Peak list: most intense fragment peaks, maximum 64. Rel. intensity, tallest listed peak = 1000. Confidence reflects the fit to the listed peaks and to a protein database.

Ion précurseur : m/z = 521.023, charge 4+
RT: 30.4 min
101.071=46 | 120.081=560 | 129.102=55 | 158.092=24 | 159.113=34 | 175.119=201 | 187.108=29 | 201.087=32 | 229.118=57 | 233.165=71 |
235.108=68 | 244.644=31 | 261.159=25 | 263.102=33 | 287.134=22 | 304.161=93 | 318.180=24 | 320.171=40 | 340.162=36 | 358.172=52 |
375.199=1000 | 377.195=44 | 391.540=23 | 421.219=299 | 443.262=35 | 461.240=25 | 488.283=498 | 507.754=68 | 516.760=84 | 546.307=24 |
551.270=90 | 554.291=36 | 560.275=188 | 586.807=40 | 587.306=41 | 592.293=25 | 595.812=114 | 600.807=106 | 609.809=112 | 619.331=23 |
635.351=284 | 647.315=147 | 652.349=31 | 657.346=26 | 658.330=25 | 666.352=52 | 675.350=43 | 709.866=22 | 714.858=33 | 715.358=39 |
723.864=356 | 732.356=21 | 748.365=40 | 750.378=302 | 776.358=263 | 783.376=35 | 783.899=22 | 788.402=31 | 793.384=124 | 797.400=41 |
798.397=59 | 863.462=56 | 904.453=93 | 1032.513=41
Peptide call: RYTPEEKQSVLDFIAER
Assignment confidence: 99%
Close rivals: none
Elemental formula: C92H145N25O30
Monoisotopic mass: 2080.0589 Da
Matched intensity: 87%
Cleavages seen: 14 of 16
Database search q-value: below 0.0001
From protein: Transposase IS3/IS911 family protein (Amuc_0127, B2ULS7)
Species: Akkermansia muciniphila
Assigned peaks:
175.12 y1
304.16 y2
375.20 y3
488.28 y4
244.64 y4 2+
635.35 y5
318.18 y5 2+
750.38 y6
863.46 y7
554.29 y14 3+
320.17 b2
421.22 b3
647.32 b5
776.36 b6
904.45 b7
1032.51 b8
516.76 b8 2+
560.28 b9 2+
609.81 b10 2+
666.35 b11 2+
723.86 b12 2+
797.40 b13 2+
158.09 y1-NH3
287.13 y2-NH3
358.17 y3-NH3
507.75 b8-H2O 2+
551.27 b9-H2O 2+
600.81 b10-H2O 2+
657.35 b11-H2O 2+
714.86 b12-H2O 2+
715.36 b12-NH3 2+
748.37 a6
159.11 int SV-CO
187.11 int SV
201.09 int AE
229.12 int LD
233.17 int FI-CO
235.11 int DF-CO
261.16 int FI
263.10 int DF
443.26 int KQSV
461.24 int FIAE
101.07 Imm-Q
120.08 Imm-F

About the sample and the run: Source species: Akkermansia muciniphila ATCC BAA-835. Sample details: strain: MucT (ATCC BAA-835); material: cells; medium: basal medium; treatment: vehicle control; time: 21 h. Cleaved with trypsin. The measurements used Orbitrap Exploris 480 as the mass spectrometer and HCD for fragmentation.